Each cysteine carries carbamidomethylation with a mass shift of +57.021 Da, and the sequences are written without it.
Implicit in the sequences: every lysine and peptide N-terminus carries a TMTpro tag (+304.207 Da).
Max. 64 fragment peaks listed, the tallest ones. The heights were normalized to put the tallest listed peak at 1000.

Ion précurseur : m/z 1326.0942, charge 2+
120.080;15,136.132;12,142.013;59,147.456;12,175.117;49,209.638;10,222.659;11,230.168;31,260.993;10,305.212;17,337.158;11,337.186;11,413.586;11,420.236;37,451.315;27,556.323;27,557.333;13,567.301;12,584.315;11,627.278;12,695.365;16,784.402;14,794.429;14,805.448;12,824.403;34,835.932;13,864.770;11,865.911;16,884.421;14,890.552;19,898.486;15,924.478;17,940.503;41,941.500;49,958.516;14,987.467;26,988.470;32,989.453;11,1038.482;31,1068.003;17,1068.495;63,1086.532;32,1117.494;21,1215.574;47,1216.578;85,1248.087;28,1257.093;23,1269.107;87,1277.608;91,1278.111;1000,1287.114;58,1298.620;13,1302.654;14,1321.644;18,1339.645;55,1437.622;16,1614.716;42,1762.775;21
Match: DFQEYVEPGEDFPAS(ph)PQRR
How sure: probable, 90%
Not ruled out: none
Modifications: phosphorylation on S15
Formula: C108[13C]7H169N28[15N]2O40P
Monoisotopic mass: 2650.2026 Da
Mass error: -10.8 ppm
Matched intensity: 17%
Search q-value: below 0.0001
Precursor neutral mass: 2650.174 Da
Order not shown by the fragments: P8-D11, F12-S15, P16-R18
Labelled peaks: [(175.117, "y1"), (556.323, "y4"), (1038.482, "y8"), (420.236, "b1"), (567.301, "b2"), (695.365, "b3"), (824.403, "b4"), (987.467, "b5"), (1086.532, "b6"), (1215.574, "b7"), (940.503, "y8-H3PO4"), (120.080, "immonium F"), (305.212, "whole tag"), (941.500, "y8-H3PO4 iso1")]

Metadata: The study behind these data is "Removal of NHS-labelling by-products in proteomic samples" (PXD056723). Organisms in this study: Homo sapiens and Bos taurus. Recorded for this sample: strain: Expi293; material: cell line tryptic peptides; treatment: pooled quench conditions; extract: phosphopeptide enriched (Zr IMAC); pooled channels: Tris, hydroxylamine, methylamine quench. Protein cleavage by trypsin. Note that the data were acquired on Orbitrap Ascend with HCD fragmentation.